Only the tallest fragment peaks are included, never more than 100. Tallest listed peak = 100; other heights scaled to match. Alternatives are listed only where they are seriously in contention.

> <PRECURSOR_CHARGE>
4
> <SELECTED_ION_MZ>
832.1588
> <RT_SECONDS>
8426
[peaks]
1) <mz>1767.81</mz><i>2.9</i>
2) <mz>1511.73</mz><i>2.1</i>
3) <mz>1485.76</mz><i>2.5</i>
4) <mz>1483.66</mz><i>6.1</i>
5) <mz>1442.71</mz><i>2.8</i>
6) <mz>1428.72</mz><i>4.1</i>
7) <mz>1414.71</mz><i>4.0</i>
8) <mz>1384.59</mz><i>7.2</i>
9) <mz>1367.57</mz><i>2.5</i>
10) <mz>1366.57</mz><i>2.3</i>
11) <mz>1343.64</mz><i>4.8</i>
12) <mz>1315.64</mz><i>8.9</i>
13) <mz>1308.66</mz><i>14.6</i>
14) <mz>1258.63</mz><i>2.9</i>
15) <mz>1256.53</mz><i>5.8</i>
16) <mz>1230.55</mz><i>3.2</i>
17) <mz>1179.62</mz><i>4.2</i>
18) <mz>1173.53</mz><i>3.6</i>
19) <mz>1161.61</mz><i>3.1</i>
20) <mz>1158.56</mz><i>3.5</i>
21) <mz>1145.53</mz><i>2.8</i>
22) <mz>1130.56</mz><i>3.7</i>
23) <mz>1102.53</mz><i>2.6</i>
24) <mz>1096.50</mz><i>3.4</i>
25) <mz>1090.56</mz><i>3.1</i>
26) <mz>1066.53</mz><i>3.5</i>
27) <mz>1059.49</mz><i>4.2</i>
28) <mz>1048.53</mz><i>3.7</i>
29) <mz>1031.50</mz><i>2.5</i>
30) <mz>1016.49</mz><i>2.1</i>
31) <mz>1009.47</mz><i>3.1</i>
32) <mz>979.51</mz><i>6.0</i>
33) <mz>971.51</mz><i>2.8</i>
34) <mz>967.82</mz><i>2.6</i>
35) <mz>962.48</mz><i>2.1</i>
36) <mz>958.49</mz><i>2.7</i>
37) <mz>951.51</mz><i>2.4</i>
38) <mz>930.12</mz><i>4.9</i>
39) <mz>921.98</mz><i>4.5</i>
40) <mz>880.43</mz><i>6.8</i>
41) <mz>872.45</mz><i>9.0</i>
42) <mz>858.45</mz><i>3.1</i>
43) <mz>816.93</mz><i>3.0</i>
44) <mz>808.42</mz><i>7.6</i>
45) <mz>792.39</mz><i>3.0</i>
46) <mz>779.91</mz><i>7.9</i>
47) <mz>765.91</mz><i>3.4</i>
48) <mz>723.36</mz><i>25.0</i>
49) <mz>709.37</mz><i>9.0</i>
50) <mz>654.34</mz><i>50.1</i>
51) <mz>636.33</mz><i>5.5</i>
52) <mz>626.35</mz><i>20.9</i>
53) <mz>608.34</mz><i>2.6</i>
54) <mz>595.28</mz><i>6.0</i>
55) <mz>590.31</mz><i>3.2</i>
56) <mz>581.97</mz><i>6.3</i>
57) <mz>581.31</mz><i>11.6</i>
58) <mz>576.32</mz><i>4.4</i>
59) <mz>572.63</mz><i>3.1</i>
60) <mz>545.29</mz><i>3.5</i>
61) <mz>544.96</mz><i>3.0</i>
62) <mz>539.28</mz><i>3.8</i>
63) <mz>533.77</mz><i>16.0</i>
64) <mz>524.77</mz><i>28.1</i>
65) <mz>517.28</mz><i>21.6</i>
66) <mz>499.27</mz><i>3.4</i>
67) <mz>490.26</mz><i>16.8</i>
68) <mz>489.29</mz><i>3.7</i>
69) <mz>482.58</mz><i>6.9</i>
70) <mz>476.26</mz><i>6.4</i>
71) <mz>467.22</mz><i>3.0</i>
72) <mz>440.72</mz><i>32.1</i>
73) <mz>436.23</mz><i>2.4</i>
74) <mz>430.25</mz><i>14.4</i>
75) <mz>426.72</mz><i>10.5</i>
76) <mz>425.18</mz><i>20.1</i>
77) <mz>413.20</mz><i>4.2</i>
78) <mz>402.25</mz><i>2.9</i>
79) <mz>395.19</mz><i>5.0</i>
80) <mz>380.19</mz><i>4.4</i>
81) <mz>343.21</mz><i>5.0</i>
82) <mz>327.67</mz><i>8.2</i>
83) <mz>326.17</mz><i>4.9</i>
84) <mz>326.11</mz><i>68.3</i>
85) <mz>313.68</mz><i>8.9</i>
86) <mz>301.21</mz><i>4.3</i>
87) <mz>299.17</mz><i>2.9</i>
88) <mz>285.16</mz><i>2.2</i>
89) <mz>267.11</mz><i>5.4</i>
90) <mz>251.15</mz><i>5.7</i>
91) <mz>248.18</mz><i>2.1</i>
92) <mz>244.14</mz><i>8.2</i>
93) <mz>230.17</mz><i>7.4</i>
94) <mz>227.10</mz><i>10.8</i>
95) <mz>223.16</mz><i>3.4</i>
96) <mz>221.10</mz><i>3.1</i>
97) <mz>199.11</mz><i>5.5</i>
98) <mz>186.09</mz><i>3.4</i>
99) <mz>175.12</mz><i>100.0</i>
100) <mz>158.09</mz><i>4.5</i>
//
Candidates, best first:
1) [TMT6plex]-AESHPEVSIEHLGQVVQC[Carbamidomethyl]SREEGLVC[Trioxidation]R, 90%
Modified residues: a TMT 6/10/11-plex tag on the N-terminus, carbamidomethylation on C18 and trioxidation on C26
Formula: C134[13C]4H226N41[15N]O49S2
Monoisotopic mass: 3324.6030 Da
Error: +0.9 ppm
Explained intensity: 82%
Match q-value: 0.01
Source protein: Mucin-5AC (MUC5AC, P98088)
Protein's organism: Homo sapiens
Precursor neutral mass: 3324.606 Da
Residues the ladder does not order: P5-E6, R20-E22
Identified fragments:
y1-NH3 158.09
y1 175.12
internal-GQ 186.09
internal-PE-CO 199.11
internal-HL-CO 223.16
internal-PE 227.10
intact tag 230.17
internal-SR 244.14
internal-HL 251.15
internal-EH 267.11
internal-GQV 285.16
internal-LGQ 299.17
b1 301.21
y2 326.11
internal-PEV 326.17
b4^2 327.67
internal-IEH 380.19
a2 402.25
internal-PEVS 413.20
y3 425.18
b2 430.25
internal-HLGQ 436.23
b6^2 440.72
internal-SIEH 467.22
b11^3 482.58
a3 489.29
b7^2 490.26
b3-H2O 499.27
b3 517.28
b8-H2O^2 524.77
b8^2 533.77
b13^3 539.28
b9-H2O^2 581.31
b14^3 581.97
b9^2 590.31
y5 595.28
a4 626.35
b4-H2O 636.33
b4 654.34
b11^2 723.36
b12^2 779.91
b13^2 808.42
b14^2 872.45
b6 880.43
b15^2 921.98
b23^3 930.12
a7 951.51
b24^3 967.82
b16^2 971.51
b7 979.51
y8 1009.47
b8-H2O 1048.53
b8 1066.53
y9 1096.50
b9-H2O 1161.61
b9 1179.62
y10 1256.53
b10 1308.66
y11-NH3 1367.57
y11 1384.59
b24-NH3^2 1442.71
y12 1483.66
y15 1767.81

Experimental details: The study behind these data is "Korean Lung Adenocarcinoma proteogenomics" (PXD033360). The sample material stems from Homo sapiens. Sample details: material: lung tissue; clinical group: never-smoker lung adenocarcinoma without EGFR or ALK alteration; extract: tryptic peptides, high-pH reversed-phase fraction, global proteome; fraction: 20. The peptides come from proteins digested with trypsin. The peptide ions were fragmented by HCD; the mass spectrometer was Q Exactive.